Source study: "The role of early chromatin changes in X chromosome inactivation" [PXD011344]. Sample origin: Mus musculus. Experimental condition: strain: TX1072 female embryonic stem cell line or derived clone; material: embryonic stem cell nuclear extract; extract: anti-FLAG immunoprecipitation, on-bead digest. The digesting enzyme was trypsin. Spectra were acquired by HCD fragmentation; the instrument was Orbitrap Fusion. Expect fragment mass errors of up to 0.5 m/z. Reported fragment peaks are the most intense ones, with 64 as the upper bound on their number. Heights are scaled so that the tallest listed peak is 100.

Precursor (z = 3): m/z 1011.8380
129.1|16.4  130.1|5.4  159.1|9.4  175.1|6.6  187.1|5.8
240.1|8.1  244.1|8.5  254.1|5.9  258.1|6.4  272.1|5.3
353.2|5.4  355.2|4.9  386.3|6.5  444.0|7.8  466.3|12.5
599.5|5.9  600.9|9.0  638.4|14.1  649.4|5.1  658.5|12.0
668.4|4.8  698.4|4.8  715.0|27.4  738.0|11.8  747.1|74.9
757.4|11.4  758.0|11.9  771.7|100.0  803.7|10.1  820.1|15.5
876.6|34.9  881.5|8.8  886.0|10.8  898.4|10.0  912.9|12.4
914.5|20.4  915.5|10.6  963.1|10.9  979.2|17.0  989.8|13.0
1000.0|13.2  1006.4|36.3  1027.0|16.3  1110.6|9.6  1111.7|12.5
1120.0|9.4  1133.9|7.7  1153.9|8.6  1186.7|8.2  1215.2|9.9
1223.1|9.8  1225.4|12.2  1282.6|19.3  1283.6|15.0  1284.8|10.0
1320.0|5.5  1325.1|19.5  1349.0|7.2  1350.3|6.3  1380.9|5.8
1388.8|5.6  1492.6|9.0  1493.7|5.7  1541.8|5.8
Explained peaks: [(175.1, "y1"), (240.1, "b2-18"), (244.1, "y2-18"), (386.3, "b3"), (466.3, "y4"), (600.9, "b10^2"), (638.4, "y6"), (658.5, "b11^2"), (698.4, "y13^2"), (715.0, "b12^2"), (738.0, "y14-18^2"), (747.1, "y14^2"), (771.7, "b13^2"), (803.7, "y15^2"), (820.1, "b14^2"), (876.6, "b15^2"), (881.5, "y8"), (1027.0, "b18^2"), (1110.6, "y10"), (1153.9, "y21^2"), (1225.4, "y11"), (1282.6, "y12"), (1283.6, "y12+i"), (1325.1, "y24^2"), (1388.8, "y25^2"), (1492.6, "y14"), (1493.7, "y14+i"), (1541.8, "b13")]
Top candidate: KEKEVIMRADDLLPLGDQTQDGDFGSR (prob. 0.99)
Formula: C128H209N37O46S
Monoisotopic mass: 3032.4873 Da
Error: +1.6 ppm
Share of listed intensity explained: 58%
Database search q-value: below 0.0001
From protein: U4/U6.U5 tri-snRNP-associated protein 1 (Sart1, Q9Z315)
Position in protein: 412-438
Organism: Mus musculus
Observed mass: 3032.492 Da
Residues whose order the peaks leave open: K1-E2, E4-I6, M7-D10, Q20-D21, G22-D23, F24-S26